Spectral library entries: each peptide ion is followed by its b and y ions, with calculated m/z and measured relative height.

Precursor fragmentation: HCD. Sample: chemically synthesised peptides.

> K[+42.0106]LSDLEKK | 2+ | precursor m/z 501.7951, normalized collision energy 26
• 147.113/14 <y1>
• 275.208/24 <y2>
• 284.197/26 <b2>
• 371.229/7 <b3>
• 404.250/4 <y3>
• 486.256/11 <b4>
• 517.334/13 <y4>
• 599.340/4 <b5>
• 632.361/7 <y5>
• 719.393/100 <y6>
• 728.383/10 <b6>
• 832.477/19 <y7>
• 856.477/3 <b7>

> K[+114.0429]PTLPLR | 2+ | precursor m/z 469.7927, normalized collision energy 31
• 175.119/9 <y1>
• 340.198/11 <b2>
• 348.724/13 <y6^2+>
• 385.256/24 <y3>
• 498.340/10 <y4>
• 554.330/7 <b4>
• 599.388/34 <y5>
• 696.440/100 <y6>
• 764.466/2 <b6>

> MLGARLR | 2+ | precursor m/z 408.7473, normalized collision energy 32
• 175.119/97 <y1>
• 245.132/41 <b2>
• 258.174/6 <y4^2+>
• 286.685/32 <y5^2+>
• 288.203/26 <y2>
• 302.153/12 <b3>
• 343.227/88 <y6^2+>
• 444.304/6 <y3>
• 515.341/6 <y4>
• 529.292/38 <b5>
• 572.363/100 <y5>
• 642.376/15 <b6>
• 685.447/47 <y6>

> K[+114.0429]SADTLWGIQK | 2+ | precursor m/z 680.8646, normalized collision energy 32
• 147.113/28 <y1>
• 275.171/41 <y2>
• 330.177/20 <b2>
• 388.255/13 <y3>
• 401.214/21 <b3>
• 445.277/86 <y4>
• 487.241/5 <b8^2+>
• 516.241/15 <b4>
• 617.289/7 <b5>
• 631.356/73 <y5>
• 730.373/26 <b6>
• 744.440/26 <y6>
• 845.488/38 <y7>
• 916.452/20 <b7>
• 960.515/49 <y8>
• 973.474/25 <b8>
• 1031.552/100 <y9>
• 1086.558/17 <b9>
• 1118.584/91 <y10>
• 1214.616/5 <b10>

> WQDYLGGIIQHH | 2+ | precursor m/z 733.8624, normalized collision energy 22
• 156.077/22 <y1>
• 315.145/43 <b2>
• 421.194/19 <y3>
• 430.172/21 <b3>
• 534.278/26 <y4>
• 593.235/20 <b4>
• 640.823/12 <y11^2+>
• 704.384/23 <y6>
• 706.320/18 <b5>
• 761.405/92 <y7>
• 874.489/54 <y8>
• 1037.553/20 <y9>
• 1152.580/100 <y10>

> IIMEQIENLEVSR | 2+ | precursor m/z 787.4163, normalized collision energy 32
• 175.119/7 <y1>
• 227.175/70 <b2>
• 262.151/18 <y2>
• 358.216/11 <b3>
• 361.219/19 <y3>
• 487.258/10 <b4>
• 490.262/24 <y4>
• 544.291/4 <y9^2+>
• 603.346/13 <y5>
• 615.317/14 <b5>
• 674.332/3 <y11^2+>
• 717.389/35 <y6>
• 728.401/4 <b6>
• 846.432/100 <y7>
• 959.516/74 <y8>
• 971.487/2 <b8>
• 1084.571/2 <b9>
• 1087.574/54 <y9>
• 1216.617/48 <y10>
• 1347.657/75 <y11>
• 1460.741/3 <y12>

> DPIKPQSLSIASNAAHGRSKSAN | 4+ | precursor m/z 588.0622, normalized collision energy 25
• 133.061/16 <y1>
• 213.087/5 <b2>
• 326.171/3 <b3>
• 383.708/8 <b7^2+>
• 424.213/5 <y13^3+>
• 440.250/8 <b8^2+>
• 461.908/8 <y14^3+>
• 483.766/16 <b9^2+>
• 490.918/16 <y15^3+>
• 499.760/5 <y10^2+>
• 540.308/5 <b10^2+>
• 556.781/13 <y11^2+>
• 575.827/3 <b11^2+>
• 600.297/58 <y12^2+>
• 632.661/11 <y19^3+>
• 635.816/100 <y13^2+>
• 675.359/11 <y20^3+>
• 679.377/3 <b6>
• 692.358/34 <y14^2+>
• 713.054/13 <y21^3+>
• 735.874/82 <y15^2+>
• 766.409/16 <b7>
• 792.416/5 <y16^2+>
• 879.493/11 <b8>
• 966.525/8 <b9>

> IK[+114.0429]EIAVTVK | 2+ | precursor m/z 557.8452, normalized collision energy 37
• 147.113/61 <y1>
• 246.181/32 <y2>
• 335.200/1 <b5^2+>
• 347.229/60 <y3>
• 356.229/11 <b2>
• 435.258/2 <b7^2+>
• 446.297/24 <y4>
• 485.272/33 <b3>
• 501.303/19 <y8^2+>
• 517.334/42 <y5>
• 598.356/13 <b4>
• 630.419/42 <y6>
• 669.393/24 <b5>
• 759.461/100 <y7>
• 768.461/15 <b6>
• 869.509/8 <b7>
• 1001.599/39 <y8>